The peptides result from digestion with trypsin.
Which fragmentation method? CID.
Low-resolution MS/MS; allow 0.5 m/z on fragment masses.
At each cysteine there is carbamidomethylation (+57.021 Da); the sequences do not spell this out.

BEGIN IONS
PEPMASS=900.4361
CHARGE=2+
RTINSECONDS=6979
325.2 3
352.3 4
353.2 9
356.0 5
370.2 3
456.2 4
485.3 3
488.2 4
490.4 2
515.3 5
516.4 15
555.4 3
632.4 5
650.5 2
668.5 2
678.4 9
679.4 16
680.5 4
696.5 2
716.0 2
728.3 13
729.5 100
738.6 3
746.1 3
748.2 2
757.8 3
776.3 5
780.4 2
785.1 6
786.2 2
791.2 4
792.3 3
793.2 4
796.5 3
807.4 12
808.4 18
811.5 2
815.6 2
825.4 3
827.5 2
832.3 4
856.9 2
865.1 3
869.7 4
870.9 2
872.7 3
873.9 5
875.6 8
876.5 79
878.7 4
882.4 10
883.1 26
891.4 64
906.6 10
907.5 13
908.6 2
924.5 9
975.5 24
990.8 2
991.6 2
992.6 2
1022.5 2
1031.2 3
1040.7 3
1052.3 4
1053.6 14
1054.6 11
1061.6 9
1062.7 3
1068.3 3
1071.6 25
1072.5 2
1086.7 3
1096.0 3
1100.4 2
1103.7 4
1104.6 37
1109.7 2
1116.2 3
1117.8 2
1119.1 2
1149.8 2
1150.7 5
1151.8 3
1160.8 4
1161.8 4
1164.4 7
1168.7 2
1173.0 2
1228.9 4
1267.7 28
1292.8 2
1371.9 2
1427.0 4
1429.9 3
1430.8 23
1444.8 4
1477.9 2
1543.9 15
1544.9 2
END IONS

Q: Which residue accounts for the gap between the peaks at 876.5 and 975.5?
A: Taking the difference yields 99.0, in agreement with valine (V), residue mass 99.1.

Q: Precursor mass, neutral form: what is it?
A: First m/z − 1.00728, then × 2: 1798.858 Da.

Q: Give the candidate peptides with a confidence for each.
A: QQIYYEVFPFEGNR[Label:13C(6)15N(4)]
Confidence: secure
Alternative assignments: none in contention

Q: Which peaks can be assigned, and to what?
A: y6 at 729.5 | y7 at 876.5 | p-H2O(2+) at 891.4 | y9 at 1104.6 | y10 at 1267.7 | b8 at 1071.6 | y8 at 975.5 | y11 at 1430.8 | b6-NH3 at 808.4 | b5-NH3 at 679.4 | b4-NH3 at 516.4 | y12 at 1543.9 | b8-H2O at 1053.6 | b7-NH3 at 907.5 | b6-H2O at 807.4 | b7-H2O at 906.6 | b7 at 924.5 | b5-H2O at 678.4 | b3-NH3 at 353.2 | y5 at 632.4 | b4-H2O at 515.3 | b9-H2O at 1150.7 | b11 at 1444.8 | b5-NH3 isotope at 680.5 | b3-H2O at 352.3 | b3 at 370.2 | b6 at 825.4 | y4 at 485.3 | b9-H2O isotope at 1151.8 | y9-H2O at 1086.7 | b7-NH3 isotope at 908.6 | b5 at 696.5 | a5 at 668.5 | b8 isotope at 1072.5 | y12 isotope at 1544.9 | b9 at 1168.7

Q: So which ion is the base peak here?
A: Peak m/z 729.5 -> y6: the last 6 residues (PFEGNR), charge 1+.

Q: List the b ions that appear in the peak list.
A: b3, b5, b6, b7, b8, b9 and b11.